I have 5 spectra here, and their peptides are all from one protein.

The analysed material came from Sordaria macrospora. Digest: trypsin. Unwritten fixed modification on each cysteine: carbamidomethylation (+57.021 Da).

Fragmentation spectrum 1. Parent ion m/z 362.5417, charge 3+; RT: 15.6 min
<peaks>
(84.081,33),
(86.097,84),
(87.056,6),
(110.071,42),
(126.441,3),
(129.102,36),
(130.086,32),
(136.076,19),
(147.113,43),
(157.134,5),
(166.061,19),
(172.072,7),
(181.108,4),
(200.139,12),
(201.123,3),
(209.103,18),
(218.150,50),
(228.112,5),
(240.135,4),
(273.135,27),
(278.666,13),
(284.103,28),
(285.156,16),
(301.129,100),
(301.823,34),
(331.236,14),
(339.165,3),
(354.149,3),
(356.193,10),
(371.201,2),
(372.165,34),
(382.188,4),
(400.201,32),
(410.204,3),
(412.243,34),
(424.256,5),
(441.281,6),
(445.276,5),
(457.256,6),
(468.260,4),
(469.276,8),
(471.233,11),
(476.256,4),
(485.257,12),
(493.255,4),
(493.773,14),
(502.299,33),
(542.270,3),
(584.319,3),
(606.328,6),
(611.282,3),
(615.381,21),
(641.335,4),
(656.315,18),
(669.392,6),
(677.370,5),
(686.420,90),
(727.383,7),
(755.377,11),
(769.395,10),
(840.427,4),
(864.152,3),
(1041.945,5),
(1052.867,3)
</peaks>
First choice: VYHALGNIAK
Chance of being right: 99%
Could also be: none found
Fragment matches: 84.08 = immonium K-NH3 | 86.10 = immonium L/I | 87.06 = immonium N | 110.07 = immonium H | 129.10 = y1-H2O | 130.09 = y1-NH3 | 136.08 = immonium Y | 147.11 = y1 | 172.07 = GN internal | 181.11 = HA-CO internal | 200.14 = y2-H2O | 201.12 = y2-NH3 | 209.10 = HA internal | 218.15 = y2 | 273.14 = YH-CO internal | 285.16 = LGN internal | 301.13 = YH internal | 331.24 = y3 | 356.19 = ALGN internal | 372.17 = YHA internal | 382.19 = b3-H2O | 400.20 = b3 | 412.24 = y8^2 | 445.28 = y4 | 471.23 = b4 | 485.26 = y9-NH3^2 | 493.77 = y9^2 | 502.30 = y5 | 584.32 = b5 | 615.38 = y6 | 641.34 = b6 | 669.39 = y7-NH3 | 686.42 = y7 | 727.38 = a7 | 755.38 = b7

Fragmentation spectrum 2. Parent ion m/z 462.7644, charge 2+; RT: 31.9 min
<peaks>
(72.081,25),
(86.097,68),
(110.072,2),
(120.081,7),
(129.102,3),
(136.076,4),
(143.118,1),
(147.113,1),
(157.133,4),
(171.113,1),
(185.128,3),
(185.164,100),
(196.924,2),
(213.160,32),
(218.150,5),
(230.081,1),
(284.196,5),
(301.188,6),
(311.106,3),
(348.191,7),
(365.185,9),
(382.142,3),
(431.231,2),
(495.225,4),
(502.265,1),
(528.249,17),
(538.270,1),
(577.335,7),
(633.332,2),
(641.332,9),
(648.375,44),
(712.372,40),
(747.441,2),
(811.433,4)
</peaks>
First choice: LVALYM(ox)AK
Chance of being right: 99%
Could also be: none found
Fragment matches: 72.08 = immonium V | 86.10 = immonium L/I | 129.10 = y1-H2O | 136.08 = immonium Y | 143.12 = VA-CO internal | 147.11 = y1 | 157.13 = AL-CO internal | 171.11 = VA internal | 185.13 = AL internal | 185.16 = a2 | 213.16 = b2 | 218.15 = y2 | 284.20 = b3 | 301.19 = y3-CH4SO | 311.11 = YM(ox) internal | 348.19 = ALY internal | 365.19 = y3 | 382.14 = YM(ox)A internal | 495.23 = ALYM(ox) internal | 528.25 = y4 | 577.34 = y5-CH4SO | 641.33 = y5 | 648.38 = y6-CH4SO | 712.37 = y6 | 747.44 = y7-CH4SO | 811.43 = y7

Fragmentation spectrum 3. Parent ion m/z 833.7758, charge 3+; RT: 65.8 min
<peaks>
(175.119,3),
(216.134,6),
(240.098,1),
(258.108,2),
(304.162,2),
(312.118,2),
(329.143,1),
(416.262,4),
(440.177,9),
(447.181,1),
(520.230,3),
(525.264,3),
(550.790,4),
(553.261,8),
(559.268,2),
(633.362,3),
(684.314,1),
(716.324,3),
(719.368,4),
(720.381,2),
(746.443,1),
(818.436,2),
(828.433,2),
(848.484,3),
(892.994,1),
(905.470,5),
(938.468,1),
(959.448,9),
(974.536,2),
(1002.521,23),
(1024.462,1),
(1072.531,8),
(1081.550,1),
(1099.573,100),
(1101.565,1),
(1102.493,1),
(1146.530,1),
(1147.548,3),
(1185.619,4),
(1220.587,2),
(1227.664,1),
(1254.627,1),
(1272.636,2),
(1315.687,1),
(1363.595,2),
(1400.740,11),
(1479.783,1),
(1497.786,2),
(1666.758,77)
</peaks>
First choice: (pyro)-QAEQIYKDIISKPPSVTSDAAVR
Chance of being right: 99%
Could also be: none found
Fragment matches: 175.12 = y1 | 216.13 = SK internal | 240.10 = EQ-H2O internal | 258.11 = EQ internal | 312.12 = b3 | 329.14 = AEQ internal | 416.26 = y4 | 440.18 = b4 | 525.26 = a5 | 553.26 = b5 | 716.32 = b6 | 719.37 = y7 | 818.44 = y8 | 905.47 = y9 | 959.45 = b8 | 1002.52 = y10 | 1072.53 = b9 | 1099.57 = y11 | 1185.62 = b10 | 1227.66 = y12 | 1254.63 = b11-H2O | 1272.64 = b11 | 1400.74 = b12 | 1479.78 = b13-H2O | 1497.79 = b13

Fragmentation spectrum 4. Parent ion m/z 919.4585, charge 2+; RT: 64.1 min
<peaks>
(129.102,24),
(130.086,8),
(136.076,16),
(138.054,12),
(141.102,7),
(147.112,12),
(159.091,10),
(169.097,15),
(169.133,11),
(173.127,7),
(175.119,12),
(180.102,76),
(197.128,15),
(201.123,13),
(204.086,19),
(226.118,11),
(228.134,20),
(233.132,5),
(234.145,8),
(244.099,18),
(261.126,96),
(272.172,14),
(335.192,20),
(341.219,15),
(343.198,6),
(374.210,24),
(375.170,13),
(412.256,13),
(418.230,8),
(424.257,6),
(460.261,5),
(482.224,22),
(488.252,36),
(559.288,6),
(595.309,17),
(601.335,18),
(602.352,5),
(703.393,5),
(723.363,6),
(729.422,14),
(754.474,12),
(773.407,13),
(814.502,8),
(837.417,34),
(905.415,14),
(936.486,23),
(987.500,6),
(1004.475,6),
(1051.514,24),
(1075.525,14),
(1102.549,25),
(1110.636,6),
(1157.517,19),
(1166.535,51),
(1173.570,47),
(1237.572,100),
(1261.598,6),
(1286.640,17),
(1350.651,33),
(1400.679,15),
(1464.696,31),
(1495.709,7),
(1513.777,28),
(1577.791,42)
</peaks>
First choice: IM(ox)LNLADDVNQLM(ox)TSK
Chance of being right: 99%
Could also be: none found
Fragment matches: 129.10 = y1-H2O | 130.09 = y1-NH3 | 147.11 = y1 | 197.13 = b2-CH4SO | 228.13 = LN internal | 233.13 = a2 | 234.15 = y2 | 261.13 = b2 | 335.19 = y3 | 341.22 = LNL internal | 374.21 = b3 | 375.17 = M(ox)LN internal | 412.26 = LNLA internal | 418.23 = y4-CH4SO | 424.26 = b4-CH4SO | 460.26 = a4 | 482.22 = y4 | 488.25 = b4 | 595.31 = y5 | 601.34 = b5 | 723.36 = y6 | 837.42 = y7 | 936.49 = y8 | 1051.51 = y9 | 1166.54 = y10 | 1173.57 = y11-CH4SO | 1237.57 = y11 | 1350.65 = y12 | 1464.70 = y13 | 1513.78 = y14-CH4SO | 1577.79 = y14

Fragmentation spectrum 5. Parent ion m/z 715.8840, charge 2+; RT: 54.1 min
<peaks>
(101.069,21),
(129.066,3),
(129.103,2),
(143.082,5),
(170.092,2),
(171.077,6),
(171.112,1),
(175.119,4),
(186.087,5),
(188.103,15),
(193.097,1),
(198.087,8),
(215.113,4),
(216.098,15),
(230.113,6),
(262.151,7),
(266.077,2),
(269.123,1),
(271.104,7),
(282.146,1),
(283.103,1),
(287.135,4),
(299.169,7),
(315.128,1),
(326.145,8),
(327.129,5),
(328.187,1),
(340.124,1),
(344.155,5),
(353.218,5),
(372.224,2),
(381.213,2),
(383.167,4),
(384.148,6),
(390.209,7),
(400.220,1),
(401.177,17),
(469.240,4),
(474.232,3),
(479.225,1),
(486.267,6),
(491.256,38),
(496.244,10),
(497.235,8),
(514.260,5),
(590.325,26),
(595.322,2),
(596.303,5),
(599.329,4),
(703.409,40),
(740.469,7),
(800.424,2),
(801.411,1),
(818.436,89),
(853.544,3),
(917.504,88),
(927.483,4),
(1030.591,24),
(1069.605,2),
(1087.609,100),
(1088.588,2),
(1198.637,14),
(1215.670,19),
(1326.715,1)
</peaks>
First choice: NTQGLVDLVTQSR
Chance of being right: 99%
Could also be: none found
Fragment matches: 101.07 = immonium Q | 171.11 = GL internal | 175.12 = y1 | 186.09 = QG internal | 188.10 = a2 | 198.09 = b2-H2O | 216.10 = b2 | 230.11 = TQ internal | 262.15 = y2 | 269.12 = TQG-H2O internal | 287.14 = TQG internal | 299.17 = QGL internal | 326.15 = b3-H2O | 327.13 = b3-NH3 | 328.19 = LVD internal | 344.16 = b3 | 383.17 = b4-H2O | 384.15 = b4-NH3 | 390.21 = y3 | 400.22 = TQGL internal | 401.18 = b4 | 474.23 = y4-NH3 | 486.27 = a5 | 491.26 = y4 | 497.24 = b5-NH3 | 514.26 = b5 | 590.33 = y5 | 595.32 = b6-H2O | 596.30 = b6-NH3 | 599.33 = y11-H2O^2 | 703.41 = y6 | 800.42 = y7-H2O | 801.41 = y7-NH3 | 818.44 = y7 | 917.50 = y8 | 1030.59 = y9 | 1069.61 = y10-H2O | 1087.61 = y10 | 1198.64 = y11-NH3 | 1215.67 = y11

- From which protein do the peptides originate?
  PCI domain-containing protein (SMACR_02340, A0A8S8ZYV4).

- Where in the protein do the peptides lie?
  QAEQIYKDIISKPPSVTSDAAVR (23-45), NTQGLVDLVTQSR (63-75), LVALYMAK (134-141), VYHALGNIAK (177-186), IMLNLADDVNQLMTSK (260-275).

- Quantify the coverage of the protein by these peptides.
  Residue count: 70 covered of 424 total (17%).